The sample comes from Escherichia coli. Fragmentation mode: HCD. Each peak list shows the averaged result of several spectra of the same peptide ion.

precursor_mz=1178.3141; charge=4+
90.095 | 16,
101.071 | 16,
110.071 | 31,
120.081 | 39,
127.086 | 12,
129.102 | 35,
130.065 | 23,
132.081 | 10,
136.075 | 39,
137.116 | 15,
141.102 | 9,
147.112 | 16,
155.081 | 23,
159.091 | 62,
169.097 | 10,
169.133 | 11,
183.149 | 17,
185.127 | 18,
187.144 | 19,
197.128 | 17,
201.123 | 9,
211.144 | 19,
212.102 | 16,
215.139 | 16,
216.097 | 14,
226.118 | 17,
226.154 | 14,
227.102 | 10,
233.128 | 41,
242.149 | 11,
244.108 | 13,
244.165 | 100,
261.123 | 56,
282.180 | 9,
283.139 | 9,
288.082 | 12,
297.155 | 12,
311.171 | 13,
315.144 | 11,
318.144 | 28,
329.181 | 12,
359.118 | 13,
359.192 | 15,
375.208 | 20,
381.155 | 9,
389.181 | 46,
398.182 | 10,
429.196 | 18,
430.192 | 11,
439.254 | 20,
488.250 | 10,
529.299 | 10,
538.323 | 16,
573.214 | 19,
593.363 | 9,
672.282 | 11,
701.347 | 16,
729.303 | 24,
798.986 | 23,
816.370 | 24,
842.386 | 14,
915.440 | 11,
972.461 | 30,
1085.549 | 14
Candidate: LTNFSNLDPDMLNKPFDPNNDYSIPYIWGATAIGVN(deam)GDAVDPK [0.90]
Mods: deamidation on N36
Formula: C212H313N51O69S
Theoretical neutral mass: 4709.2272 Da
Matched intensity: 45%
Bond coverage: 11 of 42
Source protein: Spermidine/putrescine-binding periplasmic protein (potD, P0AFK9)
Location: 104-146
Annotation:
147.112  y1
244.165  y2
359.192  y3
529.299  y5
701.347  y7
816.370  y8
915.440  y9
972.461  y10
1085.549  y11
215.139  b2
329.181  b3
129.102  y1-H2O
226.154  y2-H2O
197.128  b2-H2O
311.171  b3-H2O
187.144  a2
242.149  int(AIG)
288.082  int(N(deam)GD)
315.144  int(WGA)
359.118  int(N(deam)GDA)
430.192  int(SNLD)
488.250  int(KPFD)
120.081  F immonium
136.075  Y immonium
159.091  W immonium